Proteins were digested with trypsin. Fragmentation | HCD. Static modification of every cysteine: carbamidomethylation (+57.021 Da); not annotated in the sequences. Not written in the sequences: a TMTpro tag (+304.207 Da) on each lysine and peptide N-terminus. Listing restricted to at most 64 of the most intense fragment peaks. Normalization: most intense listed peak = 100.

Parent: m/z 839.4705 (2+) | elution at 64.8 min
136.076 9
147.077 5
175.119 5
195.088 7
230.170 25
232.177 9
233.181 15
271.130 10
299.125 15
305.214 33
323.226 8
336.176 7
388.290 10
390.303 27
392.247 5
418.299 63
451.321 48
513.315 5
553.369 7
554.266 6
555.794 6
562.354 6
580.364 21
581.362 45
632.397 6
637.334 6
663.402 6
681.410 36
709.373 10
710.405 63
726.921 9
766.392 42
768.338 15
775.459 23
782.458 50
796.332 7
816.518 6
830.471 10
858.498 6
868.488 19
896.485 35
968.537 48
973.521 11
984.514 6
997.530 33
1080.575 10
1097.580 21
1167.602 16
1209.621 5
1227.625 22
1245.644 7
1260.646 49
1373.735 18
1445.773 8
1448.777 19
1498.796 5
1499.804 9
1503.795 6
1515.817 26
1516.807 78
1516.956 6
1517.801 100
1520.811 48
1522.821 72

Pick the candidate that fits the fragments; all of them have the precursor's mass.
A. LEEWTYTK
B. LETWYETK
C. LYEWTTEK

C

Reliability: 0.99
Peaks accounted for:
136.076 → Imm-Y
305.214 → cleaved tag
390.303 → a1
418.299 → b1
451.321 → y1
553.369 → a2
562.354 → y2-H2O
580.364 → y2
581.362 → b2
663.402 → y3-H2O
681.410 → y3
710.405 → b3
782.458 → y4
830.471 → p-H2O^2
868.488 → a4
896.485 → b4
968.537 → y5
997.530 → b5
1080.575 → b6-H2O
1097.580 → y6
1209.621 → b7-H2O
1227.625 → b7
1260.646 → y7